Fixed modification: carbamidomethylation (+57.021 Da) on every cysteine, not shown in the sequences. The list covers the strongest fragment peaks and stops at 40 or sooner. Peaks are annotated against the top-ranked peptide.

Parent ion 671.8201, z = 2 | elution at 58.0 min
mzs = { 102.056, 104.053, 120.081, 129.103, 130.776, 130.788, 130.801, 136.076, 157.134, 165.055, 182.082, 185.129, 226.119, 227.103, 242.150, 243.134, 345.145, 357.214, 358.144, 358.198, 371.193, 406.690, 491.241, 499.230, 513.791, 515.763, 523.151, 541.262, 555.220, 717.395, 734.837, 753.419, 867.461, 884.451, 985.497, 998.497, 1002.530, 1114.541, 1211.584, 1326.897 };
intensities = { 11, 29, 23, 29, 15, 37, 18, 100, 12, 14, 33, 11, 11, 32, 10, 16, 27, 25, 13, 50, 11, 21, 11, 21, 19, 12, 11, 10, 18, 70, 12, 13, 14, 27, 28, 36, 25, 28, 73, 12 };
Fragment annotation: 182.08 is y1; 345.15 is y2; 985.50 is y8; 1114.54 is y9; 1211.58 is y10; 358.14 is b3; 884.45 is b8; 998.50 is b9; 491.24 is b9-NH3++; 227.10 is int. PE; 541.26 is int. PEGEK; 102.06 is imm E; 104.05 is imm M; 136.08 is imm Y
Peptide call: MPEGEKLVNYY - confident, 99%
PTMs: none
Calculated monoisotopic mass: 1341.6275 Da
Precursor mass error: -1.4 ppm
Observed mass: 1341.626 Da
Order not shown by the fragments: G4-V8

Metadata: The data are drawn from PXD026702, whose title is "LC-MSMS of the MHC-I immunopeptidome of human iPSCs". Sample organism: Homo sapiens. Keep in mind that nobody digested this sample with a protease before measuring it. MS instrument: Q Exactive HF.